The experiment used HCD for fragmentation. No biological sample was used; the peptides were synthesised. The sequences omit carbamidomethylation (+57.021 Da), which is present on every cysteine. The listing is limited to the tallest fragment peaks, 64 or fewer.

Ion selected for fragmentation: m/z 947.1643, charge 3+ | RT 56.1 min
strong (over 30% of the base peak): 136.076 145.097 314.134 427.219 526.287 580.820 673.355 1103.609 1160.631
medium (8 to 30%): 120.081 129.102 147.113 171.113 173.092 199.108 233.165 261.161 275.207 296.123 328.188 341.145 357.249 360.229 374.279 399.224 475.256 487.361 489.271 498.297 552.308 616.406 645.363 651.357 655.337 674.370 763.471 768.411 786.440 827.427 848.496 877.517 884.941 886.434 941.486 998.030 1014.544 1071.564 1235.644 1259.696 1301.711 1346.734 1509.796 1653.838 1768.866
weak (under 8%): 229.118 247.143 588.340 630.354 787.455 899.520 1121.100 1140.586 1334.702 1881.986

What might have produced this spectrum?
1) TAPTDLVFILDGSYSVGPENFEIVKK: very high, 99%

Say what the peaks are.
1160.63: y10 | 314.13: internal PTD | 427.22: internal PTDL | 145.10: a2 | 526.29: internal PTDLV | 673.36: internal PTDLVF | 1103.61: y9 | 580.82: y10++ | 136.08: immonium Y | 1071.56: y19++ | 399.22: internal ILDG | 1346.73: y12 | 552.31: y9++ | 275.21: y2 | 173.09: b2 | 1259.70: y11 | 357.25: y3-NH3 | 941.49: y17++ | 199.11: internal PT | 129.10: y1-H2O | 296.12: internal PTD-H2O | 374.28: y3 | 827.43: y15++ | 120.08: immonium F | 171.11: internal PT-CO | 877.52: y7 | 261.16: internal FI | 341.15: internal PEN | 487.36: y4 | 147.11: y1 | 233.17: internal FI-CO | 998.03: y18++ | 360.23: internal LVF | 616.41: y5 | 1653.84: y15 | 1509.80: y13 | 884.94: y16++ | 328.19: internal DLV | 489.27: internal FILD | 763.47: y6 | 1768.87: y16 | 475.26: internal DLVF | 1121.10: y20++ | 229.12: internal DL | 247.14: internal VF | 630.35: y11++ | 1881.99: y17

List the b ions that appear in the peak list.
b2.

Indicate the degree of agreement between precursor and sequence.
Theory gives m/z 947.1637; the error is then +0.7 ppm.

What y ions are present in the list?
y1, y2, y3, y4, y5, y6, y7, y9, y10, y11, y12, y13, y15, y16, y17, y18, y19 and y20.

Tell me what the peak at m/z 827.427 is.
The peak at m/z 827.427 comes from y15++, that is, the last 15 residues (GSYSVGPENFEIVKK), charge 2+.